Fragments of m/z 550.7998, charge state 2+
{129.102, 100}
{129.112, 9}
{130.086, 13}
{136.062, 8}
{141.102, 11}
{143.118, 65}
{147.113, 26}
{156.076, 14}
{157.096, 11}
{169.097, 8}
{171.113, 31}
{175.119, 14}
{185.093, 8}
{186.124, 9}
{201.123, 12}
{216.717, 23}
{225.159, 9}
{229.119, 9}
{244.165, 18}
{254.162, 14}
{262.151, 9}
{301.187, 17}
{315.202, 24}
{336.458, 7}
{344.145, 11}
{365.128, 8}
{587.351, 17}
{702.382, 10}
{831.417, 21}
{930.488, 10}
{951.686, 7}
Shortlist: {"AVVEDSGKPAK": "99%"}
Formula: C47H81N13O17
Precursor mass error: -2.1 ppm
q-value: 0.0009
Observed mass: 1099.585 Da
Specificity: one end was not made by the enzyme
Stretches of unproven order: A1-V2, S6-K8, P9-A10
Peak labels:
{129.102, 100} = y(1)-H2O
{129.112, 9} = ?
{130.086, 13} = y(1)-NH3
{136.062, 8} = ?
{141.102, 11} = internal PA-CO
{143.118, 65} = a(2)
{147.113, 26} = y(1)
{156.076, 14} = ?
{157.096, 11} = ?
{169.097, 8} = internal PA
{171.113, 31} = b(2)
{175.119, 14} = ?
{185.093, 8} = ?
{186.124, 9} = internal GK
{201.123, 12} = y(2)-NH3
{216.717, 23} = ?
{225.159, 9} = ?
{229.119, 9} = internal VE
{244.165, 18} = ?
{254.162, 14} = ?
{262.151, 9} = ?
{301.187, 17} = ?
{315.202, 24} = y(3)
{336.458, 7} = ?
{344.145, 11} = internal VED
{365.128, 8} = ?
{587.351, 17} = y(6)
{702.382, 10} = y(7)
{831.417, 21} = y(8)
{930.488, 10} = y(9)
{951.686, 7} = ?

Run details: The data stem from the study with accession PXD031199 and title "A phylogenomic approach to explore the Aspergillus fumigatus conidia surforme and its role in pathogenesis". Sample conditions: material: conidial surface peptides (trypsin shaving); medium: potato dextrose agar. Proteins were cut into peptides with trypsin. Data acquired on Q Exactive HF.